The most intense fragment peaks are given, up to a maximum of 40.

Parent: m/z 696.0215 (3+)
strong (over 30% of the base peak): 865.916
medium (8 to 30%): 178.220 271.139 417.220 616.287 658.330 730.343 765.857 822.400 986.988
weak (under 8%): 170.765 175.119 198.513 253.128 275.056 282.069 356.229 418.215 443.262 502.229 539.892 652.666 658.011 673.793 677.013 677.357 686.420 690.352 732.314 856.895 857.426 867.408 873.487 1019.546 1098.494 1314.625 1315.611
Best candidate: LK[GG]SLALDIDRDAEDQNR [0.99]
Precursor error: -1.1 ppm | Bond coverage: 11 of 16 | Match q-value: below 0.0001 | From protein: BET1-like protein (BET1L, Q9NYM9) | Protein positions: 35-51 | Taxon: Homo sapiens | Precursor neutral mass: 2085.043 Da
Annotation:
y1	175.119
b2	356.229
y3	417.220
b3	443.262
y8 2+	502.229
y10 2+	616.287
y16 3+	658.330
y11 2+	673.793
precursor-NH3 3+	690.352
y12 2+	730.343
y6	732.314
y13 2+	765.857
y14 2+	822.400
y15 2+	865.916
y16 2+	986.988

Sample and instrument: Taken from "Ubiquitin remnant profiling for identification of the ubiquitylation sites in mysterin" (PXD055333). Sampled organism(s): Homo sapiens. Experimental condition: strain: HEK293T; material: cells; genotype: mysterin RZ finger mutant (H4509A) overexpression; extract: K-ε-GG ubiquitin remnant peptide enrichment. The protease here was trypsin. Run on Orbitrap Fusion Lumos, fragmented with HCD.